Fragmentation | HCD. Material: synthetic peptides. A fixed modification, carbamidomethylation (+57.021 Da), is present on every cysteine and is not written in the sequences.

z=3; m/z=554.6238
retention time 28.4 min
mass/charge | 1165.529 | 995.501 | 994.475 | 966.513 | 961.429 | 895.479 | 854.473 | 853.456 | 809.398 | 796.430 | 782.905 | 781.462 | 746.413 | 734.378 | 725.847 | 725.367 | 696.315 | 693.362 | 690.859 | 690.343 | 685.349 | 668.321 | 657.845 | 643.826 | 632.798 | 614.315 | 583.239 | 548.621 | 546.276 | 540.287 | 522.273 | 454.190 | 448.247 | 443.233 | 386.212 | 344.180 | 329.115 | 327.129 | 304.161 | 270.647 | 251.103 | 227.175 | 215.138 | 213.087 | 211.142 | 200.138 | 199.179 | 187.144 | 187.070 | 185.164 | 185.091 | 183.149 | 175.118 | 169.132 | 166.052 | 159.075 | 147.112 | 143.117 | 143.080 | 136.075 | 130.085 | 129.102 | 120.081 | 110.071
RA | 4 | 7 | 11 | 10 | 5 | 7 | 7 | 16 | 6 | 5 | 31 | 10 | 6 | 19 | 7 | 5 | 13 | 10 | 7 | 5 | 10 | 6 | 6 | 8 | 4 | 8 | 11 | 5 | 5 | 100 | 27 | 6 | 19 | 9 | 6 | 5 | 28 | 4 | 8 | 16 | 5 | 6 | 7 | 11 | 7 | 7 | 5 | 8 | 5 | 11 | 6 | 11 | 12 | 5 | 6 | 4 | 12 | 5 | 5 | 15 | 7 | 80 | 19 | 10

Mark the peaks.
m/z 175.118: y1 +R
m/z 386.212: y4 +PGG
m/z 443.233: y5 +G
m/z 540.287: y6 +P
m/z 270.647: y6^2
m/z 796.430: y9 +GAK
m/z 853.456: y10 +G
m/z 690.859: y15^2
m/z 734.378: y16^2 +S
m/z 782.905: y17^2 +P
m/z 522.273: y17^3
m/z 454.190: b5
m/z 583.239: b6 +E
m/z 696.315: b7 +L
m/z 809.398: b8 +L
m/z 994.475: b11 +GGA
m/z 725.367: y16-18^2
m/z 668.321: a7
m/z 548.621: precursor-18^3

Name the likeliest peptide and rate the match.
PPSGDELLGGAKPGPGGR, 0.99